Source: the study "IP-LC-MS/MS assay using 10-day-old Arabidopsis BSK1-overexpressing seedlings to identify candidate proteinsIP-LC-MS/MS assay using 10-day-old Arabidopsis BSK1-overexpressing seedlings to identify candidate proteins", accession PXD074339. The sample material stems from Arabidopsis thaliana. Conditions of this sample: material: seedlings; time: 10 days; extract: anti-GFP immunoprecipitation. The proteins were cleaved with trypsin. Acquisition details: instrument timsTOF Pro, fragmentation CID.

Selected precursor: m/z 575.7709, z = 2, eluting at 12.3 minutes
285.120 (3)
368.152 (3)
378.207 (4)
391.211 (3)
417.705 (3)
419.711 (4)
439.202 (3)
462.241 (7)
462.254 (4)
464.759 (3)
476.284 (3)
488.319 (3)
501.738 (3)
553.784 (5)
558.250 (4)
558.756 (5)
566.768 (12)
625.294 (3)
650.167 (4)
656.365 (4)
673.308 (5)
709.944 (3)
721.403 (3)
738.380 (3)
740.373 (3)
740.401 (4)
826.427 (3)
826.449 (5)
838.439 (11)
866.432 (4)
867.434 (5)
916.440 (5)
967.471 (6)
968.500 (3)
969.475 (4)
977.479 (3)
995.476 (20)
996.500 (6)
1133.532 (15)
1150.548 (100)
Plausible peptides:
1. FSRSPYQEH (moderate)
Neutral mass: 1149.527 Da
Annotation: 285.120: y2; 673.308: y5; 916.440: y7; 391.211: b3; 738.380: b6; 866.432: b7; 995.476: b8; 558.250: y4-H2O; 977.479: b8-H2O; 838.439: a7; 967.471: a8; 566.768: precursor-H2O 2+; 1150.548: precursor